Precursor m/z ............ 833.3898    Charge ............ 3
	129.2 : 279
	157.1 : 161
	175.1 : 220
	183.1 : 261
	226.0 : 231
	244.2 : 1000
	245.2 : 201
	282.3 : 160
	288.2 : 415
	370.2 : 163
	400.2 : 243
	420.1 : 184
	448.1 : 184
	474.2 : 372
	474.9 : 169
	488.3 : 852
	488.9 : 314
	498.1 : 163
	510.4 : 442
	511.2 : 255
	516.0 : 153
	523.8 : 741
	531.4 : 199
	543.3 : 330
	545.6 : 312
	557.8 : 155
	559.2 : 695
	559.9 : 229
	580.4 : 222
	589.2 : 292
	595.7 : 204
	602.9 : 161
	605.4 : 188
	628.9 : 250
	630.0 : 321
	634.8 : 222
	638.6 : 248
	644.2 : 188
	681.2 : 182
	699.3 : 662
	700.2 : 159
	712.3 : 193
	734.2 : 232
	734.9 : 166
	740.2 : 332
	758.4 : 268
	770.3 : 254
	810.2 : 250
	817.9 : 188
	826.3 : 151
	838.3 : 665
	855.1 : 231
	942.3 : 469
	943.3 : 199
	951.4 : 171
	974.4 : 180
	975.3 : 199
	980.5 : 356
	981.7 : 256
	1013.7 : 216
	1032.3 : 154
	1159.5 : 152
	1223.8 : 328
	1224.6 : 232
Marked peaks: 244.2 is y2 | 543.3 is y5 | 644.2 is y6 | 758.4 is y7 | 942.3 is y9 | 1223.8 is y12 | 370.2 is b6²⁺ | 838.3 is b7 | 975.3 is b8 | 488.3 is b8²⁺ | 523.8 is b9²⁺ | 559.2 is b10²⁺ | 638.6 is b12²⁺ | 474.9 is b9-H3PO4²⁺ | 510.4 is b10-H3PO4²⁺ | 129.2 is a1 | 943.3 is y9 iso1 | 1224.6 is y12 iso1
Proposed sequence: RDS(ph)DNAVHAAASPLAPSNTPSDPK, near certain, 99%
Chemical formula: C100H161N32O41P | Monoisotopic mass: 2497.1235 Da | Bonds covered: 11 of 23 | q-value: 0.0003 | From protein: Transcriptional regulatory protein UME6 (UME6, P39001) | Protein positions: 139-162 | Measured neutral mass: 2497.148 Da

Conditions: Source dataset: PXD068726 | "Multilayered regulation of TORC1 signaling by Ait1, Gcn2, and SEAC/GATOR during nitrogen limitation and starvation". Organism: Saccharomyces cerevisiae. Enzymatic digestion was performed using trypsin. Measurements were performed with Orbitrap Fusion Lumos as the instrument. The fragment scans are low resolution (about ±0.5 m/z).